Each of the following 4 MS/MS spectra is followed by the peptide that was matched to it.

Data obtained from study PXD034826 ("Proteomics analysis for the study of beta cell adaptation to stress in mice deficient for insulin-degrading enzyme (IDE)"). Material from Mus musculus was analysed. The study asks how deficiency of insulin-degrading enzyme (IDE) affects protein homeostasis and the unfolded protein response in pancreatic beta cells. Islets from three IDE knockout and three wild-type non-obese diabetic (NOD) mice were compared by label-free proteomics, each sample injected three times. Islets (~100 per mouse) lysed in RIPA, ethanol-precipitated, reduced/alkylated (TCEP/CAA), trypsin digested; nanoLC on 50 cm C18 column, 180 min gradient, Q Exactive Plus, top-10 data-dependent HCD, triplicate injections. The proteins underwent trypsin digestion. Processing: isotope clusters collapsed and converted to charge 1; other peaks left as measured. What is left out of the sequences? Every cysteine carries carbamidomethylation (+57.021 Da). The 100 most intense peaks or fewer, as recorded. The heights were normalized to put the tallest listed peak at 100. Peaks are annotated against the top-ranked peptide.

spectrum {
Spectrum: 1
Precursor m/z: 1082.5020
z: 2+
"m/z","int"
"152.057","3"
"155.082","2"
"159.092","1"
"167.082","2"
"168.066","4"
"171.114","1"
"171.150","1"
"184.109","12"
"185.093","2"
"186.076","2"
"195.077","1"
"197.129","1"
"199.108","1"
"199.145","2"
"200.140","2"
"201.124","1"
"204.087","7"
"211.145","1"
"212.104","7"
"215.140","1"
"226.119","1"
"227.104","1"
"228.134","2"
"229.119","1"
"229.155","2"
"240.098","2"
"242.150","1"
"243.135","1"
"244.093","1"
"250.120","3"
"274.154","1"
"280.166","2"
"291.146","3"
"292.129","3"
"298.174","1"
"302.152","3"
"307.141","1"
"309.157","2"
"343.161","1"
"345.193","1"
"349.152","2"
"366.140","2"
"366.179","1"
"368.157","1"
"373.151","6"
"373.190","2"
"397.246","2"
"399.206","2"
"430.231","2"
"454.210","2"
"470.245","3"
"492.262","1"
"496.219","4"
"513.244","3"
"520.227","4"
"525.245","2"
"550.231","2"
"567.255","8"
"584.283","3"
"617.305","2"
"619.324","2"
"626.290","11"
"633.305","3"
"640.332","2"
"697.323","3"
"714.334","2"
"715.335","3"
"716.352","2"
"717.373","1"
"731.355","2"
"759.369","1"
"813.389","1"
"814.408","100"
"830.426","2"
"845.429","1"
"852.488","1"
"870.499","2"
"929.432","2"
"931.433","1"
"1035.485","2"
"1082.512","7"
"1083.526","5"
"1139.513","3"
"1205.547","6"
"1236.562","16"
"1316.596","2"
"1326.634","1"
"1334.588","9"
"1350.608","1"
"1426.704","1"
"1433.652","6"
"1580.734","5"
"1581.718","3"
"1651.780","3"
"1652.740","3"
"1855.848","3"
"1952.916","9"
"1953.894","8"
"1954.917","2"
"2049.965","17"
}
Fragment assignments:
814.408  y8
929.432  y9
1205.547  y11
1334.588  y12
1433.652  y13
1580.734  y14
1651.780  y15
1855.848  y17
1952.916  y18
2049.965  y19
212.104  b2
309.157  b3
366.179  b4
513.244  b5
584.283  b6
731.355  b7
830.426  b8
1350.608  b12
171.114  y2-H2O
1316.596  y12-H2O
195.077  b2-NH3
291.146  b3-H2O
292.129  b3-NH3
349.152  b4-NH3
496.219  b5-NH3
567.255  b6-NH3
714.334  b7-NH3
813.389  b8-NH3
184.109  a2
1082.512  parent++
155.082  PG internal
201.124  VE-CO internal
229.119  VE internal
302.152  PGF internal
373.190  PGFA internal
399.206  PPGF internal
470.245  PPGFA internal
619.324  PGFAFV internal
626.290  PRDAAD internal
Candidate: NPPGFAFVEFEDPRDAADAV (confidence 0.99)
Error: -0.7 ppm; Matched intensity: 64%; Cleavages seen: 11 of 19; Source protein: Serine/arginine-rich splicing factor 3 (Srsf3, P84104); Species: Mus musculus

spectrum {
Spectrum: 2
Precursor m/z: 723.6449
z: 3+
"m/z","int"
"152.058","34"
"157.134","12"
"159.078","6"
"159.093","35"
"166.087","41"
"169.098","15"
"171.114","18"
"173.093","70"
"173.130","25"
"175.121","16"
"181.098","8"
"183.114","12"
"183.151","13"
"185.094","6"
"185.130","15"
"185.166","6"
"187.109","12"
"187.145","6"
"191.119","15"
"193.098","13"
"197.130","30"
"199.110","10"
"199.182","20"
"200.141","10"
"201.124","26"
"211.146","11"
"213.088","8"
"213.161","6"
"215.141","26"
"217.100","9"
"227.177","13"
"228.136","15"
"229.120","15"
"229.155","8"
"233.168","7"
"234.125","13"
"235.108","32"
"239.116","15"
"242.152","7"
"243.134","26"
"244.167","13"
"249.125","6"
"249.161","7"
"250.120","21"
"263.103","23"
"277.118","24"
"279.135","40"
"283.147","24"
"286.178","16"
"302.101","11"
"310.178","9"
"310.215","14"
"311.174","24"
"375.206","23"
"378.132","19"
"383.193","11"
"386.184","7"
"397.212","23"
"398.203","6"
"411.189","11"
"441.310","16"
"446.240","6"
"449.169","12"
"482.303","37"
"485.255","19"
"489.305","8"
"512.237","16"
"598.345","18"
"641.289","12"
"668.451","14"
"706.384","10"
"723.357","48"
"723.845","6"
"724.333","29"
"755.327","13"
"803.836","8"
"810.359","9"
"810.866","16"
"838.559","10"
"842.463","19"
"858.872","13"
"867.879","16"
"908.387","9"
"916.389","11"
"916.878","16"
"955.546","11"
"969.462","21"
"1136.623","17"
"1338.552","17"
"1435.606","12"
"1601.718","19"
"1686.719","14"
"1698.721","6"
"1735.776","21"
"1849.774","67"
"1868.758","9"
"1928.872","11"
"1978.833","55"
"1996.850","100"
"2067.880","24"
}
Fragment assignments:
310.178  y2
397.212  y3
199.110  y3++
512.237  y4
641.289  y5
755.327  y6
969.462  y8
1435.606  y12
810.359  y14++
867.879  y15++
1849.774  y16
1996.850  y17
2067.880  y18
173.093  b2
1601.718  y14-H2O
858.872  y15-H2O++
916.389  y16-H2O++
916.878  y16-NH3++
1978.833  y17-H2O
302.101  DDA internal
378.132  FDD internal
449.169  AFDD internal
810.866  y14++ 13C
Candidate: TAFDDAIAELDTLNEDSYK plus a calcium ion in place of two protons (+37.947 Da), site not determined (confidence 0.90)
Source protein: 14-3-3 protein gamma (Ywhag, P61982); Species: Mus musculus

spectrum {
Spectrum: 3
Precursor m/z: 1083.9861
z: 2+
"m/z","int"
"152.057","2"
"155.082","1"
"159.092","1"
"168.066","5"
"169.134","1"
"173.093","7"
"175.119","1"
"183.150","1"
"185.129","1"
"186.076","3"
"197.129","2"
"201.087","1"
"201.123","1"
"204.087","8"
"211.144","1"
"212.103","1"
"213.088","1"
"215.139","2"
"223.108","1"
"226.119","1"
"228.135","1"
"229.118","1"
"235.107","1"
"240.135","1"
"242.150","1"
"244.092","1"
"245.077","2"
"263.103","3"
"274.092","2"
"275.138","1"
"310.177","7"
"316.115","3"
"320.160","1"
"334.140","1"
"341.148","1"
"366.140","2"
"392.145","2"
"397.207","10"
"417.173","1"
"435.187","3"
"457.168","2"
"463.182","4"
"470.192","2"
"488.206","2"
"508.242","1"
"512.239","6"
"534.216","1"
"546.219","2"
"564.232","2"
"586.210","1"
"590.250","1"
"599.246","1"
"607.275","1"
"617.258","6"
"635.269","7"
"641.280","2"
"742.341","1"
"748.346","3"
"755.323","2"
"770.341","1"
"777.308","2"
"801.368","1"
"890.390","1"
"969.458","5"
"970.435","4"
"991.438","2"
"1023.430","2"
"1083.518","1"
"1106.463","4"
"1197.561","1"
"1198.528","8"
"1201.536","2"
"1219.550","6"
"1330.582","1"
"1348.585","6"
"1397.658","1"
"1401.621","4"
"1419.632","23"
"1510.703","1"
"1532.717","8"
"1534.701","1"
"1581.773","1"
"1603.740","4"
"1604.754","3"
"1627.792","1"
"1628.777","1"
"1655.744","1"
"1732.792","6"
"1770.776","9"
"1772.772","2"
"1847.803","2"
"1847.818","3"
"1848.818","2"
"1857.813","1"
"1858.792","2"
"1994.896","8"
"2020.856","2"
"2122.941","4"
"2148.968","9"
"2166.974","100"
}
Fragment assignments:
310.177  y2
397.207  y3
512.239  y4
641.280  y5
755.323  y6
969.458  y8
1106.463  y9
1219.550  y10
1348.585  y11
1419.632  y12
1532.717  y13
1603.740  y14
1732.792  y15
1847.818  y16
1994.896  y17
173.093  b2
320.160  b3
435.187  b4
564.232  b5
635.269  b6
748.346  b7
1198.528  b11
1655.744  b15
1770.776  b16
1857.813  b17
2020.856  b18
1201.536  y10-H2O
1330.582  y11-H2O
1401.621  y12-H2O
155.082  b2-H2O
417.173  b4-H2O
546.219  b5-H2O
617.258  b6-H2O
607.275  a6
2166.974  parent
185.129  AI internal
197.129  TL-H2O internal
201.087  EA internal
215.139  TL internal
228.135  LN internal
235.107  FD-CO internal
244.092  NE internal
245.077  DE internal
263.103  FD internal
316.115  DEA internal
334.140  AFD internal
392.145  FDE internal
463.182  AFDE internal
1604.754  y14 13C
1848.818  y16 13C
Candidate: TAFDEAIAELDTLNEDSYK with a sodium ion in place of a proton (+21.982 Da); the site is not settled (confidence 0.90)
Source protein: 14-3-3 protein theta (Ywhaq, P68254); Species: Mus musculus

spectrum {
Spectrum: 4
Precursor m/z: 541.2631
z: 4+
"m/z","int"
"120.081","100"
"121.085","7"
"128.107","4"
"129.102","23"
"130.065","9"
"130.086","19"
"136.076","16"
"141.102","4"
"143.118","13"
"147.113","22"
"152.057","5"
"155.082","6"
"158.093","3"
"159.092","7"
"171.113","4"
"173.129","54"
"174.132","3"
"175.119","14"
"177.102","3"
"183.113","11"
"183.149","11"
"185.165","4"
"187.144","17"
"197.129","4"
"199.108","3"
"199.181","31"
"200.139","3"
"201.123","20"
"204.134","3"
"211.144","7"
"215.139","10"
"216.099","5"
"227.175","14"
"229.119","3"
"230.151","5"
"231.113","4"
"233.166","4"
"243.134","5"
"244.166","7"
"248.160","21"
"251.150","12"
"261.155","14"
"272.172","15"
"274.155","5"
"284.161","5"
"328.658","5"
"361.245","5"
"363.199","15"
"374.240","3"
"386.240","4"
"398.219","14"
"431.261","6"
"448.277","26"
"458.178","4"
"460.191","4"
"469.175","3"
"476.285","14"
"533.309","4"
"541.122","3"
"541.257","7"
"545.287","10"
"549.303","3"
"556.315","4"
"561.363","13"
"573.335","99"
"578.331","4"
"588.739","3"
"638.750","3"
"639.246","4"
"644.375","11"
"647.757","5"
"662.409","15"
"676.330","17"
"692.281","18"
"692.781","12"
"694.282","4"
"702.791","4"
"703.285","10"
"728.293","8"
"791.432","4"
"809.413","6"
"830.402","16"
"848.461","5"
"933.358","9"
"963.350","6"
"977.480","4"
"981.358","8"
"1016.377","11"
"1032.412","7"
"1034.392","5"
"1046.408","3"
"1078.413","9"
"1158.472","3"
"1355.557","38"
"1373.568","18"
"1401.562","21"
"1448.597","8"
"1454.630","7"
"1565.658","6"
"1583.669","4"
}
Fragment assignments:
147.113  y1
248.160  y2
361.245  y3
448.277  y4
561.363  y5
662.409  y6
229.119  b2
981.358  b8
1078.413  b9
1401.562  b12
129.102  y1-H2O
130.086  y1-NH3
230.151  y2-H2O
963.350  b8-H2O
1583.669  b14-H2O
201.123  a2
1373.568  a12
159.092  immonium W
Candidate: EVSQPDWTPPPEVTLSLTK, carrying a calcium ion in place of two protons (+37.947 Da) at an undetermined site (confidence 0.90)
Source protein: Protein disulfide-isomerase A4 (Pdia4, P08003); Species: Mus musculus